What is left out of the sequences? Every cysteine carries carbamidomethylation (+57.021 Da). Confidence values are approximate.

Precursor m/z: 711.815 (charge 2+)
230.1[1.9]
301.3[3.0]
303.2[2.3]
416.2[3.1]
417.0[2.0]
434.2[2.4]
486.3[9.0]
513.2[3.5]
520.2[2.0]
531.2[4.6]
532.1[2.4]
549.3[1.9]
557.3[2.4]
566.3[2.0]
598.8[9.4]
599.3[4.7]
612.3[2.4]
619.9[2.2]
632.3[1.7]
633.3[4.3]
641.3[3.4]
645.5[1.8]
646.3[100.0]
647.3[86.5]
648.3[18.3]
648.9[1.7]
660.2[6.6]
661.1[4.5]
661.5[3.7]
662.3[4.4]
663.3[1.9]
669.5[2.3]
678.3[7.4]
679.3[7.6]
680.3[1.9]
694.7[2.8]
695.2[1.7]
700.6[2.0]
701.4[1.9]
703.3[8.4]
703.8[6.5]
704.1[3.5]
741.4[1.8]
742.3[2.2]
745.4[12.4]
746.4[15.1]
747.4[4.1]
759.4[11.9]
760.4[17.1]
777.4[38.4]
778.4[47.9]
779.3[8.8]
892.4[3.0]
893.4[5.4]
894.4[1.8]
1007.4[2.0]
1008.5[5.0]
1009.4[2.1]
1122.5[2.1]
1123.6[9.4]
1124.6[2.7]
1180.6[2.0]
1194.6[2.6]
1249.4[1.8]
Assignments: y2 = 303.2; y3 = 434.2; y4 = 549.3; y5 = 646.3; y6 = 745.4; y7 = 892.4; y9 = 1122.5; b3 = 230.1; b4 = 301.3; b7 = 678.3; b8 = 777.4; b6-H2O = 513.2; b7-H2O = 660.2; b8-H2O = 759.4; b8-NH3 = 760.4
Matches:
#1 SAAADDFVPDMQR | 99%
Modifications: none | Calculated mass: 1421.6245 Da | Intensity explained: 39% | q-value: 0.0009 | Taxon: Prymnesium parvum | Observed mass: 1421.615 Da

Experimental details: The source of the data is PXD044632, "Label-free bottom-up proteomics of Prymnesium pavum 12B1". Sample from Prymnesium parvum. Protein digestion was performed with trypsin. The instrument was Orbitrap Fusion, and the fragmentation method was CID. Fragment tolerance: 0.5 m/z.